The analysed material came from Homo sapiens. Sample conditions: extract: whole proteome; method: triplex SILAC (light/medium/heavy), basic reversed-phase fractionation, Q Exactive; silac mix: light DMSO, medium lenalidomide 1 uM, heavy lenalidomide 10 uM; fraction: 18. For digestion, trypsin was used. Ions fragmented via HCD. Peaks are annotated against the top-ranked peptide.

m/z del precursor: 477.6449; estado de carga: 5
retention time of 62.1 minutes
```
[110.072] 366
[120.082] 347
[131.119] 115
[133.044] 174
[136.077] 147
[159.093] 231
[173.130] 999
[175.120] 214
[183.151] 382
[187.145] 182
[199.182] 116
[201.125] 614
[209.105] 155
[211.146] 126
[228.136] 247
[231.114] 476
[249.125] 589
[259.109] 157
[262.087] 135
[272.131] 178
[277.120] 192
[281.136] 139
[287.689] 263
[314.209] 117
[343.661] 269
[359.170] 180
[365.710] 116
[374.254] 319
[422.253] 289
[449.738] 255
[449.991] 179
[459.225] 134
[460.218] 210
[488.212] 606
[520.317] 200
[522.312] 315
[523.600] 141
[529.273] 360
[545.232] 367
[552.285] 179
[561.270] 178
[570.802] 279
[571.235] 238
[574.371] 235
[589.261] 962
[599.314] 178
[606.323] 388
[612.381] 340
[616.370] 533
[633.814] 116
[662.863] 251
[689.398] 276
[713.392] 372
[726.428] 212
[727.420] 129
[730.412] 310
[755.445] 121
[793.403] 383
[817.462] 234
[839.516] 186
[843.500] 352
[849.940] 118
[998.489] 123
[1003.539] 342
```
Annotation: y1 = 175.120; y3 = 374.254; y5 = 574.371; y5^2 = 287.689; y6 = 689.398; y7 = 817.462; y8 = 1003.539; y9^2 = 570.802; y10^2 = 606.323; y11^2 = 662.863; y12^2 = 713.392; y13^2 = 793.403; y13^3 = 529.273; y14^2 = 849.940; y15^3 = 599.314; b3 = 359.170; b4 = 488.212; b5 = 589.261; b6^2 = 343.661; a4 = 460.218; a5 = 561.270; immonium H = 110.072; immonium C(cam) = 133.044; immonium W = 159.093
Peptide matches: {"SRDETPLC[Carbamidomethyl]TIAHWQDSLAKR": "99%"}
Formula: C101H162N32O33S; Matched intensity: 42%